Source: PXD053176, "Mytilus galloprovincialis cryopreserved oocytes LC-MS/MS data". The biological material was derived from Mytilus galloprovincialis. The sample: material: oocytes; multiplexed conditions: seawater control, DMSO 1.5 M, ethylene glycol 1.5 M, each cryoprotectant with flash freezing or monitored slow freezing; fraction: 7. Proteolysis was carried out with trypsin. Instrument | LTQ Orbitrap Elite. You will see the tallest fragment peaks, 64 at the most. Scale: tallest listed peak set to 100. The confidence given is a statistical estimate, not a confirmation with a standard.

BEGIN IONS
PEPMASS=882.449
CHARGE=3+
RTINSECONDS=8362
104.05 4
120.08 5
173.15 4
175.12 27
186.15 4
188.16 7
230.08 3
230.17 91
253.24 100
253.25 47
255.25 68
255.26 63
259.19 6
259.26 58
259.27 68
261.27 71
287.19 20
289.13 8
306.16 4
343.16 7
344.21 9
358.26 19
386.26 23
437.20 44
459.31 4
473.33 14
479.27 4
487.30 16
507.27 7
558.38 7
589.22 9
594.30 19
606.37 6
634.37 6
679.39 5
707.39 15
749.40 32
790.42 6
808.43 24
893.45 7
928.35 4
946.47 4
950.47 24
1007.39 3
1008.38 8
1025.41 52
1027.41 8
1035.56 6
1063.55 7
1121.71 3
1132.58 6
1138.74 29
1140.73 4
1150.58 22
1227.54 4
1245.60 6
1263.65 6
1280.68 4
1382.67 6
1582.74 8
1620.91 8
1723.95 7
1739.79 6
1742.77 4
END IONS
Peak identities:
| m/z | ion |
|---|---|
| 175.12 | y1 +R |
| 306.16 | y2 +M |
| 437.20 | y3 +M |
| 928.35 | y8 |
| 1025.41 | y9 +P |
| 1382.67 | y10 +K(+229.16) |
| 287.19 | b1 +(+229.16)-G |
| 386.26 | b2 +V |
| 487.30 | b3 +T |
| 634.37 | b4 +F |
| 749.40 | b5 +D |
| 893.45 | b7 +SG |
| 950.47 | b8 +G |
| 1063.55 | b9 +I |
| 1150.58 | b10 +S |
| 1620.91 | b12 +IK(+229.16) |
| 289.13 | y2-NH3 |
| 1008.38 | y9-NH3 |
| 1132.58 | b10-H2O |
| 259.19 | a1 |
| 358.26 | a2 |
| 459.31 | a3 |
| 606.37 | a4 |
| 343.16 | PSAS internal |
| 558.38 | SIK(+229.16) internal |
| 589.22 | PSASMD internal |
| 104.05 | imm. M |
| 120.08 | imm. F |
| 230.17 | whole tag |
Ranking: {"(+229.16)-GVTFDSGGISIK(+229.16)PSASMDMMR": "almost certain, 99%"}
Modified residues: a TMT 6/10/11-plex tag on the N-terminus and a TMT 6/10/11-plex tag on K12; Calculated mass: 2644.3429 Da; Backbone bonds with an ion: 15 of 20; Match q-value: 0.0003; Organism: Mytilus galloprovincialis; Measured neutral mass: 2644.325 Da
Probably co-isolated: (+229.16)-NYSITINDLNQPLLVSRPK(+229.16) (3+, m/z 881.84): y2 473.33, b2 507.27, b3 594.30, b4 707.39, b5 808.43, b7 1035.56, y8 1138.74